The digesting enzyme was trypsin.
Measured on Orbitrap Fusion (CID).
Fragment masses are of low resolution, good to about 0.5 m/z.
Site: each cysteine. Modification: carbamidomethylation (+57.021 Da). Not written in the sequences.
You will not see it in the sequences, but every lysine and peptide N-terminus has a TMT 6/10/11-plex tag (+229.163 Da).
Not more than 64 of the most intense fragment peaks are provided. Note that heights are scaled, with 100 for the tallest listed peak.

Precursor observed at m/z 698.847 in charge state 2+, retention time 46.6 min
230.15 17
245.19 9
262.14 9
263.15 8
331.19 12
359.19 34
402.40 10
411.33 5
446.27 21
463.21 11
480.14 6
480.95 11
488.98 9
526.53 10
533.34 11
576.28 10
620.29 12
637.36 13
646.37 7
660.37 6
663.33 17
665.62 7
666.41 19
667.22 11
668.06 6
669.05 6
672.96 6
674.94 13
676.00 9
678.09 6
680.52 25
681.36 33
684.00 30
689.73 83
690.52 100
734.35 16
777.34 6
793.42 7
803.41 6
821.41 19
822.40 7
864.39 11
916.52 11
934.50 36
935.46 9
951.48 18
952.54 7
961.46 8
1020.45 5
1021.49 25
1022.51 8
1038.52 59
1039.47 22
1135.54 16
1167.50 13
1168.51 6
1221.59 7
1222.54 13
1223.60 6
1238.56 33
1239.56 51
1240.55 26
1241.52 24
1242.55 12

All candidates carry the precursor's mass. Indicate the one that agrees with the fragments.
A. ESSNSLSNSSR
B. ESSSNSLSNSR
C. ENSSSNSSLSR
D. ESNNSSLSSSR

Answer: B
Looking at matched b and y ions, we get 13 for A, 18 for B, 10 for C and 8 for D.

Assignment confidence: confident
Identified fragments:
y2-NH3: 245.19
y2: 262.14
a1: 331.19
b1: 359.19
b2: 446.27
y4: 463.21
b3: 533.34
y5: 576.28
b4: 620.29
y6-NH3: 646.37
y6: 663.33
precursor-H2O^2+: 689.73
b5: 734.35
y7: 777.34
a6: 793.42
b6-H2O: 803.41
b6: 821.41
b6 iso1: 822.40
y8: 864.39
b7-H2O: 916.52
b7: 934.50
b7 iso1: 935.46
y9: 951.48
y9 iso1: 952.54
y10-H2O: 1020.45
b8: 1021.49
b8 iso1: 1022.51
y10: 1038.52
y10 iso1: 1039.47
b9: 1135.54
b10: 1222.54
b10 iso1: 1223.60